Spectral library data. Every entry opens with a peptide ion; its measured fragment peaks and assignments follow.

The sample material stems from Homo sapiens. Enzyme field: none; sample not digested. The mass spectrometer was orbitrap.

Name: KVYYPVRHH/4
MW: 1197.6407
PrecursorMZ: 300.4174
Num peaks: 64
84.081 405 imm(K-NH3)
86.097 230
87.045 68
88.076 40
89.060 211
90.948 41
91.055 47
100.113 105
110.072 333 imm(H)
115.051 41
119.049 49
129.103 323
130.086 49
130.794 130
130.807 40
133.086 330
136.076 910 imm(Y)
147.113 43
156.077 198 y1
177.112 139
185.998 49
198.149 174
210.956 41
216.008 36
219.123 46
226.029 47
240.159 39
243.055 57
243.149 40
244.039 59
244.650 42
247.144 139
249.111 100
254.024 70
272.034 61
282.171 72
283.048 74
283.176 999
344.972 43
353.230 45 int. PVR
359.240 53
361.198 63
363.238 39 a3
373.224 70 b3-H2O
391.235 205 b3
421.003 38
449.237 43 y3
477.291 53
490.289 111 int. PVRH
508.300 149
513.014 91
523.173 45
548.305 98 y4
563.098 97
581.324 171
601.270 175
601.344 230
601.376 362
601.419 80
645.357 553 y5
704.427 34
741.409 61
754.468 88
801.482 185
Confidence: 99%